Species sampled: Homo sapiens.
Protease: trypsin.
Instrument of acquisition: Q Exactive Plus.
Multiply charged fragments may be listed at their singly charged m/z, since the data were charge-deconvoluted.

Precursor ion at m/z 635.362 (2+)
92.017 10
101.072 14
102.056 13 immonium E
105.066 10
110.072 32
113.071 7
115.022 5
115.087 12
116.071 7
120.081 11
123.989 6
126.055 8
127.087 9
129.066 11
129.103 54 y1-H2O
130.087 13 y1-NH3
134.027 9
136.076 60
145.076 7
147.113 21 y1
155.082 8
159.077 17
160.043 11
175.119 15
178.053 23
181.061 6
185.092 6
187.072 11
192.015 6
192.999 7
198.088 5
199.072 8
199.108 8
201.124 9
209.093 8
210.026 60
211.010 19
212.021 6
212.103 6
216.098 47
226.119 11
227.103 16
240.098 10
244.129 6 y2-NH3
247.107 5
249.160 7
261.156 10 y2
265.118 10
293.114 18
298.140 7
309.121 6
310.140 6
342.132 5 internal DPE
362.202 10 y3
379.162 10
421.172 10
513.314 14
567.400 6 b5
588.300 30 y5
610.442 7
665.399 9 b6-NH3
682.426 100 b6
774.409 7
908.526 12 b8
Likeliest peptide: RVVIVDPETNK
Posterior probability: 0.99
Elemental formula: C55H96N16O18 | Monoisotopic mass: 1268.7089 Da | Intensity explained: 31% | Backbone bonds with an ion: 5 of 10 | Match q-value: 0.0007 | From protein: Desmoplakin (DSP, P15924) | Protein positions: 2465-2475 | Organism: Homo sapiens | Neutral mass: 1268.709 Da | Order not shown by the fragments: R1-V5, P7-E8